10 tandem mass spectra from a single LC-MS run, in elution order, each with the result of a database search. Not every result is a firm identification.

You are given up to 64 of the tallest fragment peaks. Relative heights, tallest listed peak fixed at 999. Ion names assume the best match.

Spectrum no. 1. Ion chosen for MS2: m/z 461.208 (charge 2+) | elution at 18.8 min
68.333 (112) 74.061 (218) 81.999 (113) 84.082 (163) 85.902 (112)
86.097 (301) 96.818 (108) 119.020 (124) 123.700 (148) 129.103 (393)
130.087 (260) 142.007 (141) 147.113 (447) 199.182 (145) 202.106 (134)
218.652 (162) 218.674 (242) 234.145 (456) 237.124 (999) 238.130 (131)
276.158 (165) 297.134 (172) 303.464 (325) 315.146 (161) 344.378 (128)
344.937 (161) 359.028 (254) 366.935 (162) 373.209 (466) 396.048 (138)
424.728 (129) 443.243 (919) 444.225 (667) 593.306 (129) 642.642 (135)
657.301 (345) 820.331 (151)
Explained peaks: 74.061 -> a1; 84.082 -> imm(K-NH3); 129.103 -> y1-H2O; 130.087 -> y1-NH3; 147.113 -> y1; 237.124 -> a2; 276.158 -> y2; 373.209 -> y3; 593.306 -> y5-CH4SO; 657.301 -> y5
Proposed sequence: TYM[+15.9949]HPEK (prob. 60%)
Observed mass: 920.401 Da

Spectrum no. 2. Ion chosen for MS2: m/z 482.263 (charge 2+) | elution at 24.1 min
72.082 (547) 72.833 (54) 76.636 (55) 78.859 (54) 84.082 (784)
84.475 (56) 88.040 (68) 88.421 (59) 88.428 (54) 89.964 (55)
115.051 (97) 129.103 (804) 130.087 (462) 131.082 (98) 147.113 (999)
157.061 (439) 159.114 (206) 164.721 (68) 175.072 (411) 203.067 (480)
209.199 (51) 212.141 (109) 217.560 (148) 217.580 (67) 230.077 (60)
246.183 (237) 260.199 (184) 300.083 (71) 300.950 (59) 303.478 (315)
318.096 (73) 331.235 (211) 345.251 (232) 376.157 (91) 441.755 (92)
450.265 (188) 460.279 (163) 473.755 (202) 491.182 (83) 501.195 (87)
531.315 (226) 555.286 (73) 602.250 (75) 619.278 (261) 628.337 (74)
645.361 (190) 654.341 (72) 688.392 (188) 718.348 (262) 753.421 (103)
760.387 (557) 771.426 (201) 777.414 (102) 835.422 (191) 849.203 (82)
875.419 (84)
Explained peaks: 72.082 -> imm(V); 84.082 -> imm(K-NH3); 88.040 -> imm(D); 129.103 -> y1-H2O; 130.087 -> y1-NH3; 147.113 -> y1; 212.141 -> b2-CH4SO; 246.183 -> y2; 345.251 -> y3; 376.157 -> internal M[+15.9949]EV; 450.265 -> parent-CH4SO 2+; 460.279 -> y4; 473.755 -> parent-NH3 2+; 491.182 -> internal M[+15.9949]EVD; 602.250 -> b5-NH3; 619.278 -> b5; 688.392 -> y6; 718.348 -> b6; 753.421 -> b7-CH4SO; 771.426 -> y7-CH4SO; 835.422 -> y7
Proposed sequence: KM[+15.9949]EVDVVK (prob. 99%)
PTMs: oxidation on M2
Calculated mass: 962.5107 Da
Share of listed intensity explained: 55%
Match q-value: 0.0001
From protein: Ubiquitin carboxyl-terminal hydrolase (Usp14, Q9VKZ8)
Position in protein: 368-375
Observed mass: 962.511 Da
Probable co-eluting peptide: SDDNAEALK, charge 2, m/z 481.73; its peaks: 203.067 -> b2; 260.199 -> y2; 318.096 -> b3; 331.235 -> y3; 531.315 -> y5; 645.361 -> y6; 760.387 -> y7; 875.419 -> y8

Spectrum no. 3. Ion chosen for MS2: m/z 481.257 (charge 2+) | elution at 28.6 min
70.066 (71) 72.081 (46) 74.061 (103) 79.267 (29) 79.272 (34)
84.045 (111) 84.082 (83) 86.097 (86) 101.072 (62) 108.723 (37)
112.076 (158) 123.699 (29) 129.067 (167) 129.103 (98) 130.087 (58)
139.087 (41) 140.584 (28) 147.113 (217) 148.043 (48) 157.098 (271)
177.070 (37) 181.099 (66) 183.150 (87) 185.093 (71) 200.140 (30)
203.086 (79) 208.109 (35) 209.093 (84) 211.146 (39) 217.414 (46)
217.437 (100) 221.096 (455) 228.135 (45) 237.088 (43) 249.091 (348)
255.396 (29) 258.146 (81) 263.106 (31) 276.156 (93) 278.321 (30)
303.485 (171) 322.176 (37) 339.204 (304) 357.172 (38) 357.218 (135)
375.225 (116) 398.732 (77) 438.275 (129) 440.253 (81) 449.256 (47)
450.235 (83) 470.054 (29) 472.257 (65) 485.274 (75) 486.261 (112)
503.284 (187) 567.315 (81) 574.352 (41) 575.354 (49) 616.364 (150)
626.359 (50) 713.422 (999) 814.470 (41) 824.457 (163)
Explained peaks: 70.066 -> imm(P); 72.081 -> imm(V); 74.061 -> imm(T); 84.045 -> imm(E-H2O); 84.082 -> imm(K-NH3); 86.097 -> imm(L/I); 101.072 -> imm(Q); 129.103 -> y1-H2O; 130.087 -> y1-NH3; 147.113 -> y1; 183.150 -> internal PI-CO; 185.093 -> b2-CH4SO; 200.140 -> internal QV-CO; 211.146 -> internal PI; 221.096 -> a2; 228.135 -> internal QV; 249.091 -> b2; 258.146 -> y2-H2O; 276.156 -> y2; 339.204 -> internal PIQ; 357.218 -> y6 2+; 375.225 -> y3; 398.732 -> y7-H2O 2+; 438.275 -> internal PIQV; 440.253 -> internal TPIQ; 449.256 -> parent-CH4SO 2+; 485.274 -> y4-H2O; 486.261 -> y4-NH3; 503.284 -> y4; 567.315 -> internal PIQVE; 616.364 -> y5; 713.422 -> y6; 814.470 -> y7
Proposed sequence: M[+15.9949]TPIQVEK (prob. 99%)
PTMs: oxidation on M1
Calculated mass: 960.4950 Da
Share of listed intensity explained: 69%
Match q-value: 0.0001
From protein: Dipeptidase B, isoform A (Dip-B, Q9VFQ9)
Position in protein: 185-192
Observed mass: 960.499 Da

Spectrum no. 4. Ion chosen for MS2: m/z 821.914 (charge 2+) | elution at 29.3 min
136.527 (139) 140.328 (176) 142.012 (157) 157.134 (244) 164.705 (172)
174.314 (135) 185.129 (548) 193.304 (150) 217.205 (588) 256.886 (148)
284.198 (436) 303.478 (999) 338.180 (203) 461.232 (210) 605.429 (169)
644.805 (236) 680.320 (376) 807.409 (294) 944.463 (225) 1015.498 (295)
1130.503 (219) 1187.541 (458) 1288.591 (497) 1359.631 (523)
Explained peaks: 157.134 -> a2; 185.129 -> b2; 284.198 -> b3; 644.805 -> y12 2+; 680.320 -> y13 2+; 807.409 -> y7; 944.463 -> y8; 1015.498 -> y9; 1187.541 -> y11; 1288.591 -> y12; 1359.631 -> y13
Proposed sequence: ALVATGDAHSHTSFTK (prob. 99%)
PTMs: none
Calculated mass: 1641.8111 Da
Share of listed intensity explained: 54%
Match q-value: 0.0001
From protein: Tripeptidyl-peptidase 2 (TppII, Q9V6K1)
Position in protein: 980-995
Observed mass: 1641.813 Da

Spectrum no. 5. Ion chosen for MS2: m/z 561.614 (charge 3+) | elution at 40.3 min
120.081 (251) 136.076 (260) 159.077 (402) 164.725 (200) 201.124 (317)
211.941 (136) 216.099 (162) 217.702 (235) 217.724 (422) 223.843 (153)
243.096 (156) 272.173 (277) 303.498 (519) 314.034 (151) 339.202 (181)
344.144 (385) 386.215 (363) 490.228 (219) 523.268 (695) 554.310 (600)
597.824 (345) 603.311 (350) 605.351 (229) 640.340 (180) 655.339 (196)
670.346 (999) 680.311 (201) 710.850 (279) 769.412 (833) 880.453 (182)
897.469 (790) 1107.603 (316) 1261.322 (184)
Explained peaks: 120.081 -> imm(F); 159.077 -> b2; 216.099 -> internal SQ; 272.173 -> y2; 339.202 -> internal PLQ; 386.215 -> y3; 523.268 -> y4; 554.310 -> y9 2+; 597.824 -> y10 2+; 655.339 -> y11 2+; 670.346 -> y5; 710.850 -> y12-NH3 2+; 769.412 -> y6; 880.453 -> y7-NH3; 897.469 -> y7; 1107.603 -> y9
Proposed sequence: TGSQDSPLQVFHNPR (prob. 99%)
PTMs: none
Calculated mass: 1681.8172 Da
Share of listed intensity explained: 62%
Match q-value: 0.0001
From protein: Elongator complex protein 4 (Elp4, Q9VMQ7)
Position in protein: 240-254
Observed mass: 1681.820 Da

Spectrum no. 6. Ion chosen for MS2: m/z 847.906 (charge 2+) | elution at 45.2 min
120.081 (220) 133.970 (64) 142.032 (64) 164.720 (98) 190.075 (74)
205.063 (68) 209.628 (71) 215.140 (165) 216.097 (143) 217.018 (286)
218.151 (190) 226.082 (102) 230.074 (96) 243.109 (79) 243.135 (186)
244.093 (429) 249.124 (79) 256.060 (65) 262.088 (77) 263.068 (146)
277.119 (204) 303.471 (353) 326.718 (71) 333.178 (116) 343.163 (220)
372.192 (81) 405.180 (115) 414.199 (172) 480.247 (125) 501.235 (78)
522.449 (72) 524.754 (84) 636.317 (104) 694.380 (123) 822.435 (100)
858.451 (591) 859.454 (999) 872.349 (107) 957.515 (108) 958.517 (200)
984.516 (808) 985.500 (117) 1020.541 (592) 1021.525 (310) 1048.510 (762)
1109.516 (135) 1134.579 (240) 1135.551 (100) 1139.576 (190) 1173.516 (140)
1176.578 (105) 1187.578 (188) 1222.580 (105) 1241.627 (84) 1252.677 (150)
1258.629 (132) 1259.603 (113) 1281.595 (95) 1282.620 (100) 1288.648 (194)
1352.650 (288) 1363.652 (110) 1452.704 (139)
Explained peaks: 120.081 -> imm(F); 215.140 -> a2; 243.135 -> b2; 372.192 -> b3-H2O; 501.235 -> b4-H2O; 524.754 -> y9 2+; 636.317 -> y5; 984.516 -> y9-CH4SO; 1048.510 -> y9; 1176.578 -> y10; 1452.704 -> y12
Proposed sequence: EIFEQPESVVNTM[+15.9949]R (prob. 55%)
Observed mass: 1693.797 Da

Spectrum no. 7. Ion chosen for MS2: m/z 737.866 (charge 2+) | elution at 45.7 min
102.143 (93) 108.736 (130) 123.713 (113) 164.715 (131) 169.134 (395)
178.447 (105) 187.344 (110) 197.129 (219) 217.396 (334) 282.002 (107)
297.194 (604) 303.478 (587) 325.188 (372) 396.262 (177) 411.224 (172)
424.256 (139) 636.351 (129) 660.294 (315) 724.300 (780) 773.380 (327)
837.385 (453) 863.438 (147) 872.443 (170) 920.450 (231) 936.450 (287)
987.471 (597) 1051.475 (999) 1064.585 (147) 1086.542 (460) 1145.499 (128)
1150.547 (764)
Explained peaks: 297.194 -> a4; 325.188 -> b4; 396.262 -> a5; 411.224 -> internal PVVD; 424.256 -> b5; 660.294 -> y6-CH4SO; 724.300 -> y6; 773.380 -> y7-CH4SO; 837.385 -> y7; 936.450 -> y8; 1051.475 -> y9; 1086.542 -> y10-CH4SO; 1150.547 -> y10
Proposed sequence: AGPVVDVLGDEM[+15.9949]TR (prob. 90%)
PTMs: oxidation on M12
Calculated mass: 1473.7133 Da
Share of listed intensity explained: 60%
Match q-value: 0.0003
Observed mass: 1473.717 Da

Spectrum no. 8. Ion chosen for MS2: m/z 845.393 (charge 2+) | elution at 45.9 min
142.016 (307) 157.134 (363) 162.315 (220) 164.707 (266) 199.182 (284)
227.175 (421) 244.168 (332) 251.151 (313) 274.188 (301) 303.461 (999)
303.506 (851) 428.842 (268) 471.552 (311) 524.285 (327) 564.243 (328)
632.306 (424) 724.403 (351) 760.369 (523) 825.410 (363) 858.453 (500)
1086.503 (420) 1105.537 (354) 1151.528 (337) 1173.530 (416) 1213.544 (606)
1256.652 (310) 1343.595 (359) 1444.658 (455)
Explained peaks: nothing assigned
Proposed sequence: none found
Observed mass: 1688.771 Da

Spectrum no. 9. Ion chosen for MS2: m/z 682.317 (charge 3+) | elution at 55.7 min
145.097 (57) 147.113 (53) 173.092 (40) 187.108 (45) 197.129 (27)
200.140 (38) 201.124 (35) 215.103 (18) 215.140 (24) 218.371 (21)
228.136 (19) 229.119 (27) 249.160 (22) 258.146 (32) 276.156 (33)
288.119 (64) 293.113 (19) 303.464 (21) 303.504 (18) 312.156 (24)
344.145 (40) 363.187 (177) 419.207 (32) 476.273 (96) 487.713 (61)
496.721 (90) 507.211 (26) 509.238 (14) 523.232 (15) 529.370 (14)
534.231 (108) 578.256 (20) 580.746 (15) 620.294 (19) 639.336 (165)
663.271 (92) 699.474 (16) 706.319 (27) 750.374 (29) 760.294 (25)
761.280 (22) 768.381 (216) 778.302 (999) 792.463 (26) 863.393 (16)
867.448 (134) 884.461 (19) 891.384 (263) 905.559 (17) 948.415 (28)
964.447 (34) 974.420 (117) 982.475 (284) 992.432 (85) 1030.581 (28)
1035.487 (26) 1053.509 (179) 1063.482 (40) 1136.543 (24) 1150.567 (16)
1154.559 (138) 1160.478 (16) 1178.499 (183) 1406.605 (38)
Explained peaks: 147.113 -> y1; 173.092 -> y3-H2O 2+; 187.108 -> internal DV-CO; 197.129 -> internal IT-H2O; 201.124 -> internal LS; 215.103 -> internal DV; 215.140 -> internal IT; 229.119 -> internal DI; 258.146 -> y2-H2O; 276.156 -> y2; 288.119 -> internal TAD; 293.113 -> internal EY; 344.145 -> internal DVE; 363.187 -> y3; 419.207 -> b3; 476.273 -> y4; 487.713 -> b8-H2O 2+; 496.721 -> b8 2+; 507.211 -> internal DVEY; 523.232 -> b9-H2O 2+; 534.231 -> b4; 580.746 -> b10-H2O 2+; 639.336 -> y5; 663.271 -> b5; 750.374 -> y6-H2O; 760.294 -> b6-H2O; 761.280 -> b6-NH3; 768.381 -> y6; 778.302 -> b6; 863.393 -> a7; 867.448 -> y7; 891.384 -> b7; 974.420 -> b8-H2O; 982.475 -> y8; 992.432 -> b8; 1053.509 -> y9; 1136.543 -> y10-H2O; 1154.559 -> y10; 1160.478 -> b10-H2O; 1178.499 -> b10; 1406.605 -> b12
Proposed sequence: RFDDEDITADVEYLSEK (prob. 99%)
PTMs: none
Calculated mass: 2043.9273 Da
Share of listed intensity explained: 88%
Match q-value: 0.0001
From protein: V-type proton ATPase subunit H (VhaSFD, Q9V3J1)
Position in protein: 304-320
Observed mass: 2043.929 Da

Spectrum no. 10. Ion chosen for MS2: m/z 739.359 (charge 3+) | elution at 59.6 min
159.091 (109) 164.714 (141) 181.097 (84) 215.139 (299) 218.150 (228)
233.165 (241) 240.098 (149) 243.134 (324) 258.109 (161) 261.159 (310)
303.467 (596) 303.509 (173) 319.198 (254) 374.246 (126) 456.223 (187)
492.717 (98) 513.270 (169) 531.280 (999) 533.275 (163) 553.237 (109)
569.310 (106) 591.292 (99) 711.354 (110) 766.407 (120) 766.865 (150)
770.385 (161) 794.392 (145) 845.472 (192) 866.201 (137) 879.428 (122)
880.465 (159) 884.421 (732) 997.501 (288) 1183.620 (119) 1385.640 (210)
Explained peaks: 159.091 -> imm(W); 215.139 -> a2; 243.134 -> b2; 456.223 -> y4; 569.310 -> y5; 766.865 -> y13 2+; 770.385 -> y7; 884.421 -> y8; 997.501 -> y9; 1385.640 -> y12
Proposed sequence: LEEQLAFSDWINSNLGHDK (prob. 90%)
PTMs: none
Calculated mass: 2215.0546 Da
Share of listed intensity explained: 33%
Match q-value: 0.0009
Observed mass: 2215.055 Da

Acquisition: The biological source of the sample is Drosophila melanogaster. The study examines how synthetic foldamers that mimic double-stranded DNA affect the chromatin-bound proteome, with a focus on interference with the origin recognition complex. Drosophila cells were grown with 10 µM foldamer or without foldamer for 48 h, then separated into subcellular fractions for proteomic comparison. The proteins had been digested by trypsin. Spectra were acquired by HCD fragmentation; the instrument was Q Exactive HF.